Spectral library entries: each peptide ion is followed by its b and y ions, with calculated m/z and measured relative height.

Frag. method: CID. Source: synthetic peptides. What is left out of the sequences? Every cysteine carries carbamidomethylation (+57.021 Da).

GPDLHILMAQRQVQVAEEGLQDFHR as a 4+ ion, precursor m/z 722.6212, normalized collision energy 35
<peaks>
x:230.13; rel:4; label:y_3++
x:234.78; rel:2; label:y_5+++
x:260.63; rel:2; label:b_5++
x:270.11; rel:11; label:b_3
x:272.48; rel:4; label:y_6+++
x:287.64; rel:4; label:y_4++
x:312.18; rel:7; label:y_2
x:317.17; rel:2; label:b_6++
x:334.50; rel:2; label:y_8+++
x:351.67; rel:7; label:y_5++
x:373.71; rel:4; label:b_7++
x:383.19; rel:5; label:b_4
x:401.19; rel:4; label:y_10+++
x:408.21; rel:6; label:y_6++
x:411.56; rel:5; label:b_11+++
x:434.21; rel:4; label:y_11+++
x:436.72; rel:9; label:y_7++
x:439.23; rel:2; label:b_8++
x:454.24; rel:6; label:b_12+++
x:459.25; rel:18; label:y_3
x:487.27; rel:7; label:b_13+++
x:501.24; rel:11; label:y_8++
x:509.92; rel:7; label:y_13+++
x:520.25; rel:16; label:b_5
x:529.95; rel:10; label:b_14+++
x:538.78; rel:9; label:b_10++
x:552.61; rel:7; label:y_14+++
x:562.98; rel:10; label:b_15+++
x:565.76; rel:9; label:y_9++
x:574.27; rel:35; label:y_4
x:586.65; rel:9; label:b_16+++
x:601.28; rel:16; label:y_10++
x:604.64; rel:10; label:y_15+++
x:616.83; rel:21; label:b_11++
x:629.67; rel:10; label:b_17+++
x:633.34; rel:22; label:b_6
x:647.33; rel:18; label:y_16+++
x:650.82; rel:28; label:y_11++
x:671.01; rel:20; label:y_17+++
x:672.68; rel:12; label:b_18+++
x:680.86; rel:18; label:b_12++
x:691.69; rel:24; label:b_19+++
x:702.33; rel:79; label:y_5
x:714.85; rel:65; label:y_12++
x:729.38; rel:2; label:b_20+++
x:730.40; rel:13; label:b_13++
x:746.42; rel:12; label:b_7
x:752.38; rel:32; label:y_19+++
x:764.38; rel:20; label:y_13++
x:772.07; rel:13; label:b_21+++
x:790.08; rel:52; label:y_20+++
x:794.42; rel:56; label:b_14++
x:810.41; rel:15; label:b_22+++
x:815.42; rel:21; label:y_6
x:828.41; rel:15; label:y_14++
x:835.76; rel:100; label:y_21+++
x:843.96; rel:70; label:b_15++
x:859.44; rel:6; label:b_23+++
x:872.44; rel:46; label:y_7
x:873.46; rel:45; label:y_22+++
x:877.46; rel:21; label:b_8
x:879.48; rel:57; label:b_16++
x:905.12; rel:16; label:b_24+++
x:906.46; rel:16; label:y_15++
x:911.80; rel:23; label:y_23+++
x:944.00; rel:23; label:b_17++
x:944.15; rel:35; label:y_24+++
x:948.50; rel:6; label:b_9
x:970.49; rel:22; label:y_16++
x:1001.48; rel:15; label:y_8
x:1006.01; rel:4; label:y_17++
x:1008.52; rel:23; label:b_18++
x:1037.03; rel:54; label:b_19++
x:1071.53; rel:7; label:y_18++
x:1076.56; rel:12; label:b_10
x:1093.57; rel:16; label:b_20++
x:1128.07; rel:10; label:y_19++
x:1130.52; rel:13; label:y_9
x:1157.60; rel:5; label:b_21++
x:1184.61; rel:7; label:y_20++
x:1201.56; rel:10; label:y_10
x:1215.12; rel:6; label:b_22++
x:1232.66; rel:4; label:b_11
x:1288.65; rel:2; label:b_23++
x:1300.63; rel:2; label:y_11
x:1459.78; rel:2; label:b_13
x:1686.91; rel:1; label:b_15
</peaks>

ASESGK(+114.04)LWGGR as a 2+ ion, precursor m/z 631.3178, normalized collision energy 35
<peaks>
x:232.14; rel:9; label:y_2
x:288.12; rel:2; label:b_3
x:289.16; rel:65; label:y_3
x:375.15; rel:4; label:b_4
x:415.74; rel:4; label:y_6++
x:432.17; rel:2; label:b_5
x:444.25; rel:4; label:y_7++
x:475.24; rel:100; label:y_4
x:487.76; rel:30; label:y_8++
x:515.75; rel:2; label:b_9++
x:552.28; rel:28; label:y_9++
x:588.33; rel:67; label:y_5
x:595.80; rel:22; label:y_10++
x:674.31; rel:30; label:b_6
x:787.39; rel:49; label:b_7
x:830.46; rel:17; label:y_6
x:887.48; rel:37; label:y_7
x:973.47; rel:53; label:b_8
x:974.52; rel:54; label:y_8
x:1030.50; rel:12; label:b_9
x:1087.52; rel:4; label:b_10
x:1103.56; rel:5; label:y_9
</peaks>

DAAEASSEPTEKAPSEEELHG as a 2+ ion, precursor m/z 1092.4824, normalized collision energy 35
<peaks>
x:326.18; rel:2; label:y_3
x:387.15; rel:2; label:b_4
x:455.22; rel:4; label:y_4
x:458.19; rel:4; label:b_5
x:545.22; rel:4; label:b_6
x:584.27; rel:7; label:y_5
x:632.25; rel:2; label:b_7
x:692.82; rel:1; label:b_14++
x:712.34; rel:7; label:y_13++
x:713.31; rel:3; label:y_6
x:761.29; rel:9; label:b_8
x:800.34; rel:6; label:y_7
x:820.38; rel:5; label:y_15++
x:863.89; rel:13; label:y_16++
x:865.37; rel:4; label:b_17++
x:897.39; rel:77; label:y_8
x:899.41; rel:25; label:y_17++
x:929.89; rel:5; label:b_18++
x:959.40; rel:1; label:b_10
x:963.93; rel:7; label:y_18++
x:968.43; rel:42; label:y_9
x:986.44; rel:5; label:b_19++
x:999.45; rel:11; label:y_19++
x:1034.97; rel:47; label:y_20++
x:1054.97; rel:72; label:b_20++
x:1096.53; rel:2; label:y_10
x:1216.53; rel:4; label:b_12
x:1225.57; rel:5; label:y_11
x:1287.57; rel:50; label:b_13
x:1326.62; rel:4; label:y_12
x:1384.62; rel:1; label:b_14
x:1423.67; rel:100; label:y_13
x:1471.65; rel:2; label:b_15
x:1552.71; rel:6; label:y_14
x:1600.70; rel:7; label:b_16
x:1639.74; rel:7; label:y_15
x:1726.78; rel:7; label:y_16
x:1729.74; rel:5; label:b_17
x:1797.81; rel:2; label:y_17
x:1858.78; rel:8; label:b_18
x:1971.87; rel:24; label:b_19
</peaks>

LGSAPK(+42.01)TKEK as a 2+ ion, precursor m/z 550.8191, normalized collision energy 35
<peaks>
x:171.11; rel:3; label:b_2
x:258.14; rel:15; label:b_3
x:276.16; rel:6; label:y_2
x:298.67; rel:3; label:b_6++
x:329.18; rel:8; label:b_4
x:338.21; rel:2; label:y_5++
x:349.20; rel:1; label:b_7++
x:386.73; rel:28; label:y_6++
x:404.25; rel:3; label:y_3
x:413.25; rel:4; label:b_8++
x:422.25; rel:25; label:y_7++
x:426.23; rel:4; label:b_5
x:465.77; rel:31; label:y_8++
x:477.77; rel:5; label:b_9++
x:494.28; rel:47; label:y_9++
x:505.30; rel:3; label:y_4
x:596.34; rel:2; label:b_6
x:675.40; rel:5; label:y_5
x:697.39; rel:2; label:b_7
x:772.46; rel:100; label:y_6
x:825.48; rel:13; label:b_8
x:843.49; rel:13; label:y_7
x:930.53; rel:9; label:y_8
x:954.53; rel:32; label:b_9
x:987.55; rel:3; label:y_9
</peaks>

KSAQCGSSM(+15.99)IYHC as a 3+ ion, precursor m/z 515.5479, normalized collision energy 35
<peaks>
x:179.05; rel:21; label:y_1
x:288.13; rel:4; label:b_5++
x:296.63; rel:8; label:y_4++
x:316.11; rel:75; label:y_2
x:360.16; rel:12; label:b_7++
x:370.15; rel:25; label:y_5++
x:403.68; rel:8; label:b_8++
x:413.66; rel:33; label:y_6++
x:415.23; rel:17; label:b_4
x:457.18; rel:29; label:y_7++
x:477.19; rel:38; label:b_9++
x:479.17; rel:100; label:y_3
x:485.69; rel:17; label:y_8++
x:533.74; rel:29; label:b_10++
x:565.71; rel:21; label:y_9++
x:575.26; rel:8; label:b_5
x:592.25; rel:83; label:y_4
x:615.27; rel:62; label:b_11++
x:629.74; rel:33; label:y_10++
x:632.28; rel:17; label:b_6
x:665.25; rel:12; label:y_11++
x:683.80; rel:29; label:b_12++
x:708.77; rel:50; label:y_12++
x:719.31; rel:12; label:b_7
x:739.29; rel:25; label:y_5
x:806.35; rel:8; label:b_8
x:826.32; rel:17; label:y_6
x:913.35; rel:4; label:y_7
x:953.38; rel:8; label:b_9
</peaks>

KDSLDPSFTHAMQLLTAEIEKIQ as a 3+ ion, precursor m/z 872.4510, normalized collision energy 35
<peaks>
x:260.16; rel:3; label:y_2
x:388.26; rel:6; label:y_3
x:444.25; rel:1; label:b_4
x:517.30; rel:9; label:y_4
x:559.27; rel:23; label:b_5
x:564.77; rel:1; label:b_10++
x:600.29; rel:6; label:b_11++
x:630.38; rel:11; label:y_5
x:643.37; rel:2; label:y_11++
x:656.33; rel:1; label:b_6
x:665.81; rel:4; label:b_12++
x:729.84; rel:16; label:b_13++
x:743.36; rel:4; label:b_7
x:744.41; rel:1; label:y_13++
x:759.42; rel:18; label:y_6
x:786.38; rel:53; label:b_14++
x:812.94; rel:4; label:y_14++
x:830.46; rel:23; label:y_7
x:842.92; rel:73; label:b_15++
x:863.46; rel:8; label:y_15++
x:890.43; rel:2; label:b_8
x:893.45; rel:29; label:b_16++
x:928.96; rel:31; label:b_17++
x:931.51; rel:30; label:y_8
x:937.00; rel:2; label:y_16++
x:980.51; rel:5; label:y_17++
x:991.47; rel:3; label:b_9
x:993.49; rel:44; label:b_18++
x:1029.04; rel:52; label:y_18++
x:1044.59; rel:17; label:y_9
x:1050.03; rel:38; label:b_19++
x:1086.55; rel:4; label:y_19++
x:1114.55; rel:39; label:b_20++
x:1128.53; rel:4; label:b_10
x:1143.10; rel:2; label:y_20++
x:1157.68; rel:5; label:y_10
x:1178.60; rel:51; label:b_21++
x:1186.61; rel:11; label:y_21++
x:1199.57; rel:2; label:b_11
x:1235.14; rel:100; label:b_22++
x:1244.13; rel:14; label:y_22++
x:1285.74; rel:3; label:y_11
x:1330.61; rel:2; label:b_12
x:1416.78; rel:2; label:y_12
</peaks>

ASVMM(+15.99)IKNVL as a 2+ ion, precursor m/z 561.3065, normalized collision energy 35
<peaks>
x:231.17; rel:3; label:y_2
x:258.14; rel:2; label:b_3
x:345.21; rel:2; label:y_3
x:389.19; rel:2; label:b_4
x:432.74; rel:3; label:y_7++
x:446.22; rel:18; label:b_8++
x:473.31; rel:18; label:y_4
x:482.27; rel:37; label:y_8++
x:495.76; rel:100; label:b_9++
x:536.22; rel:4; label:b_5
x:586.39; rel:5; label:y_5
x:649.30; rel:12; label:b_6
x:733.43; rel:6; label:y_6
x:777.40; rel:8; label:b_7
x:864.47; rel:5; label:y_7
x:891.44; rel:25; label:b_8
x:990.51; rel:14; label:b_9
</peaks>

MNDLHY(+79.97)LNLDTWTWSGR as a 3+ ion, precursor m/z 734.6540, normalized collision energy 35
<peaks>
x:232.14; rel:5; label:y_2
x:246.09; rel:2; label:b_2
x:319.17; rel:13; label:y_3
x:361.12; rel:3; label:b_3
x:396.69; rel:8; label:y_6++
x:447.22; rel:6; label:y_7++
x:474.20; rel:2; label:b_4
x:484.19; rel:6; label:b_7++
x:504.73; rel:3; label:y_8++
x:505.25; rel:72; label:y_4
x:541.21; rel:21; label:b_8++
x:561.27; rel:4; label:y_9++
x:597.75; rel:31; label:b_9++
x:606.30; rel:100; label:y_5
x:611.26; rel:6; label:b_5
x:618.29; rel:4; label:y_10++
x:655.27; rel:57; label:b_10++
x:674.84; rel:2; label:y_11++
x:705.79; rel:77; label:b_11++
x:792.38; rel:45; label:y_6
x:796.35; rel:2; label:y_12++
x:798.83; rel:36; label:b_12++
x:849.36; rel:48; label:b_13++
x:854.29; rel:4; label:b_6
x:864.88; rel:2; label:y_13++
x:893.43; rel:27; label:y_7
x:942.39; rel:14; label:b_14++
x:967.37; rel:9; label:b_7
x:978.94; rel:5; label:y_15++
x:985.91; rel:16; label:b_15++
x:1008.45; rel:24; label:y_8
x:1014.42; rel:3; label:b_16++
x:1035.96; rel:2; label:y_16++
x:1081.42; rel:15; label:b_8
x:1121.54; rel:4; label:y_9
x:1194.50; rel:9; label:b_9
x:1235.58; rel:2; label:y_10
x:1309.53; rel:11; label:b_10
x:1410.58; rel:5; label:b_11
</peaks>

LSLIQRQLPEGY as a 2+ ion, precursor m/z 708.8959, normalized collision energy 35
<peaks>
x:427.29; rel:1; label:b_4
x:465.20; rel:69; label:y_4
x:525.33; rel:2; label:b_9++
x:552.30; rel:2; label:y_9++
x:555.35; rel:2; label:b_5
x:578.28; rel:7; label:y_5
x:589.85; rel:10; label:b_10++
x:608.84; rel:3; label:y_10++
x:618.36; rel:9; label:b_11++
x:652.35; rel:3; label:y_11++
x:839.51; rel:6; label:b_7
x:862.44; rel:5; label:y_7
x:952.59; rel:100; label:b_8
x:990.50; rel:7; label:y_8
x:1103.58; rel:2; label:y_9
</peaks>

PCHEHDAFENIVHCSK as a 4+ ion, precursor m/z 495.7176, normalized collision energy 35
<peaks>
x:258.09; rel:2; label:b_2
x:266.12; rel:7; label:y_4++
x:315.66; rel:9; label:y_5++
x:331.13; rel:12; label:b_5++
x:372.20; rel:2; label:y_6++
x:388.64; rel:13; label:b_6++
x:394.18; rel:10; label:y_3
x:395.15; rel:4; label:b_3
x:413.16; rel:5; label:b_10+++
x:424.16; rel:11; label:b_7++
x:429.22; rel:5; label:y_7++
x:440.54; rel:1; label:y_11+++
x:450.86; rel:5; label:b_11+++
x:483.88; rel:9; label:b_12+++
x:486.23; rel:13; label:y_12+++
x:524.19; rel:2; label:b_4
x:529.57; rel:4; label:b_13+++
x:531.23; rel:52; label:y_4
x:562.22; rel:16; label:b_9++
x:567.27; rel:11; label:y_9++
x:574.93; rel:17; label:y_14+++
x:582.91; rel:2; label:b_14+++
x:602.79; rel:17; label:y_10++
x:611.92; rel:5; label:b_15+++
x:619.24; rel:100; label:b_10++
x:628.27; rel:16; label:y_15+++
x:630.30; rel:33; label:y_5
x:660.31; rel:20; label:y_11++
x:661.25; rel:9; label:b_5
x:675.78; rel:43; label:b_11++
x:725.31; rel:2; label:b_12++
x:743.39; rel:2; label:y_6
x:776.28; rel:1; label:b_6
</peaks>

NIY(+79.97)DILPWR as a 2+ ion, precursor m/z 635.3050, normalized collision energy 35
<peaks>
x:228.13; rel:5; label:b_2
x:361.20; rel:1; label:y_2
x:458.25; rel:100; label:y_3
x:471.16; rel:4; label:b_3
x:521.74; rel:2; label:y_7++
x:571.34; rel:25; label:y_4
x:578.28; rel:9; label:y_8++
x:586.19; rel:8; label:b_4
x:684.42; rel:3; label:y_5
x:699.27; rel:23; label:b_5
x:799.45; rel:5; label:y_6
x:812.36; rel:49; label:b_6
x:909.41; rel:1; label:b_7
x:1042.48; rel:50; label:y_7
x:1095.49; rel:3; label:b_8
</peaks>